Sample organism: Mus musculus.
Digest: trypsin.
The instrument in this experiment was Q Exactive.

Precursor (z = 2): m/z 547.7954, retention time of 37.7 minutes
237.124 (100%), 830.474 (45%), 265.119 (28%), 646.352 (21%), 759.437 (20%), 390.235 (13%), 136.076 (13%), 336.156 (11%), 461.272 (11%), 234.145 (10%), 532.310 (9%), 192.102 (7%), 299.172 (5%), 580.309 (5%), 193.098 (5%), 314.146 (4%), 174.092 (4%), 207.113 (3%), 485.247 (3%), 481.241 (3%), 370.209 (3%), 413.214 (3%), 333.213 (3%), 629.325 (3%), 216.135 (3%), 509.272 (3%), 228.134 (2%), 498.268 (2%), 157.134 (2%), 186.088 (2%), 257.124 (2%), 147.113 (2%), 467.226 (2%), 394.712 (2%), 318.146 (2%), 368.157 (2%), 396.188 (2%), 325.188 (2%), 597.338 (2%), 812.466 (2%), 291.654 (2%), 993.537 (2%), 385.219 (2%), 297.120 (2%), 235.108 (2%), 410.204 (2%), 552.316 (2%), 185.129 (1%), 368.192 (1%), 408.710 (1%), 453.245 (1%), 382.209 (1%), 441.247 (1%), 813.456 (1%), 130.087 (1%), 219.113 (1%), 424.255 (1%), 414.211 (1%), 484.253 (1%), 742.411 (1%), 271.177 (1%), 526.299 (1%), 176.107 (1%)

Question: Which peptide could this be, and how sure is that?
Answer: TYALNAAGVSK (prob. 99%)

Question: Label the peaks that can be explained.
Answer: y1-NH3 (130.087); Y immonium (136.076); y1 (147.113); internal AL-CO (157.134); internal AL (185.129); internal NA (186.088); internal YA-CO (207.113); y2-H2O (216.135); internal LN (228.134); y2 (234.145); internal YA (235.108); a2 (237.124); internal NAA (257.124); b2 (265.119); internal ALN (299.172); internal NAAG (314.146); b3-H2O (318.146); y3 (333.213); b3 (336.156); internal ALNA (370.209); y4 (390.235); y5 (461.272); y6 (532.310); y7-NH3 (629.325); y7 (646.352); y8-NH3 (742.411); y8 (759.437); y9-H2O (812.466); y9 (830.474); y10 (993.537)

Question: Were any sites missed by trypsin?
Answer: Missed sites: 0.